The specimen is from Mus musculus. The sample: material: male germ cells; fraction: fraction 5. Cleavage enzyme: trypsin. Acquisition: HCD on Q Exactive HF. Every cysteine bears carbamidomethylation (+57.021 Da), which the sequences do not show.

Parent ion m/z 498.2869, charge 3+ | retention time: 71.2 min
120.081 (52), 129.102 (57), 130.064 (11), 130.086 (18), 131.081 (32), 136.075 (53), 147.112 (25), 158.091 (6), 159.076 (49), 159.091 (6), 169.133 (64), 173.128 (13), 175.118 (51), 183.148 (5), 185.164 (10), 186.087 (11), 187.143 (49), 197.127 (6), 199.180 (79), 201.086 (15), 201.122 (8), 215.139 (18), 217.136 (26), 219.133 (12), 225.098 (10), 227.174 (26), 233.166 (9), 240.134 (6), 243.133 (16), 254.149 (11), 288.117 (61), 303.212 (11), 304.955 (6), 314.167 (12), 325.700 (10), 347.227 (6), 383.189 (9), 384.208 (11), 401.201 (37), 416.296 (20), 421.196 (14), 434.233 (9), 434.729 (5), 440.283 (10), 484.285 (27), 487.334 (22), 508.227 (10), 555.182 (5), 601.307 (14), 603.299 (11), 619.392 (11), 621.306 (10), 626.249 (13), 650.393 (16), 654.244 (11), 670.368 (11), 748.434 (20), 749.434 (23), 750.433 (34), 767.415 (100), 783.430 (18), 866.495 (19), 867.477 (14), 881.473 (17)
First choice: ILSAELVPWHSLK, probability 99%
Molecular formula: C71H113N17O18
Monoisotopic mass: 1491.8449 Da
Precursor mass error: -4.1 ppm
Explained intensity: 36%
Cleavages seen: 6 of 12
Protein: Centrosomal protein of 70 kDa (Cep70, Q6IQY5)
Protein positions: 434-446
Protein's organism: Mus musculus
Residues whose order the peaks leave open: S3-V7, S11-L12
Annotated peaks:
mz,ion
129.102,y1-H2O
130.086,y1-NH3
147.112,y1
159.091,immonium W
199.180,a2
227.174,b2
288.117,int(SAE)
314.167,int(AEL)
347.227,y3
384.208,y6(2+)
401.201,int(LSAE)
421.196,int(PWH)
484.285,y4
508.227,int(PWHS)
670.368,y5
767.415,y6